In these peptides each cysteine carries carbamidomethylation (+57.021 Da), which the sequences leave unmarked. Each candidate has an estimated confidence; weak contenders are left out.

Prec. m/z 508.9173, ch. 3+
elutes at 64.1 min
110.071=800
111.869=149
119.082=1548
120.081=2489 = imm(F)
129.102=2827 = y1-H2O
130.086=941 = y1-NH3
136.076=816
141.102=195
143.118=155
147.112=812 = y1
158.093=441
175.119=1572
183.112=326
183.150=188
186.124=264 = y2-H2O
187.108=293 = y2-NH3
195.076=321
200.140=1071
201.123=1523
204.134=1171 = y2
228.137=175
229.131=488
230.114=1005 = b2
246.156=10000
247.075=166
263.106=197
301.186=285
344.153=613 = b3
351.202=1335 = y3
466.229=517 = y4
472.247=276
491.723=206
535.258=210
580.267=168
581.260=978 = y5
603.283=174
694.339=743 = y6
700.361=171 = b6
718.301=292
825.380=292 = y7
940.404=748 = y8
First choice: TQNIKDMLDDFGK
Confidence in the match: 99%
Modified residues: none
Molecular formula: C65H105N17O23S
Calculated mass: 1523.7290 Da
Precursor error: +0.7 ppm
Explained intensity: 41%
Backbone bonds with an ion: 10 of 12
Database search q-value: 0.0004
Protein: Uncharacterized protein (DPMN_066041, A0A9D4BUP2)
Position in protein: 25-37
Protein's organism: Dreissena polymorpha

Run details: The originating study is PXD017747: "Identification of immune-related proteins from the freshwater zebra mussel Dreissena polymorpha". Organism(s): Dreissena polymorpha. The protease used was trypsin. Data acquired on Q Exactive HF.